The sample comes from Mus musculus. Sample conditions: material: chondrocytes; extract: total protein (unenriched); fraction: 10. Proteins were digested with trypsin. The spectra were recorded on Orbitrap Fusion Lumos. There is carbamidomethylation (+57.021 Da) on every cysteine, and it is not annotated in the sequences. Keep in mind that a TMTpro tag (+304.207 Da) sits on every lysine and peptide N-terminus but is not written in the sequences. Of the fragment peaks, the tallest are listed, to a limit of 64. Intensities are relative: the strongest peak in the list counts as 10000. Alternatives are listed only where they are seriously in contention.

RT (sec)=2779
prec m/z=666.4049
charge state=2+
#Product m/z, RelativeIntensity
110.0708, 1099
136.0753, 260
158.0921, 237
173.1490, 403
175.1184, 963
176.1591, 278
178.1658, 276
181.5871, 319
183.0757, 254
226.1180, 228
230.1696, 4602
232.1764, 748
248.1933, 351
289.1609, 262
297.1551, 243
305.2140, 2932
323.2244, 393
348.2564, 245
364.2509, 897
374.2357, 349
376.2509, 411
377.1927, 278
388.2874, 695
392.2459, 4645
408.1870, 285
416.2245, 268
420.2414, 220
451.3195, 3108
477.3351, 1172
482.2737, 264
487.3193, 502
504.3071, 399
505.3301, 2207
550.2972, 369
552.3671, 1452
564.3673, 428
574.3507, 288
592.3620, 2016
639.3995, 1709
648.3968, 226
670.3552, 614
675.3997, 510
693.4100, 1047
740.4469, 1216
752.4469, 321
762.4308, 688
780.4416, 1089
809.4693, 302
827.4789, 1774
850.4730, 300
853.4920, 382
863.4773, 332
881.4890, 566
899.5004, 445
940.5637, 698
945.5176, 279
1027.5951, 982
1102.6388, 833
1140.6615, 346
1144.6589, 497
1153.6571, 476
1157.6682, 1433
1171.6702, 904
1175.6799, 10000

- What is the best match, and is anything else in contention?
  1. SISTSTK (confidence 0.99)

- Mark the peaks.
  451.3195 (y1); 552.3671 (y2); 639.3995 (y3); 740.4469 (y4); 827.4789 (y5); 940.5637 (y6); 392.2459 (b1); 505.3301 (b2); 592.3620 (b3); 693.4100 (b4); 780.4416 (b5); 881.4890 (b6); 809.4693 (y5-H2O); 487.3193 (b2-H2O); 574.3507 (b3-H2O); 675.3997 (b4-H2O); 762.4308 (b5-H2O); 863.4773 (b6-H2O); 364.2509 (a1); 477.3351 (a2); 564.3673 (a3); 752.4469 (a5); 853.4920 (a6); 305.2140 (tag ion)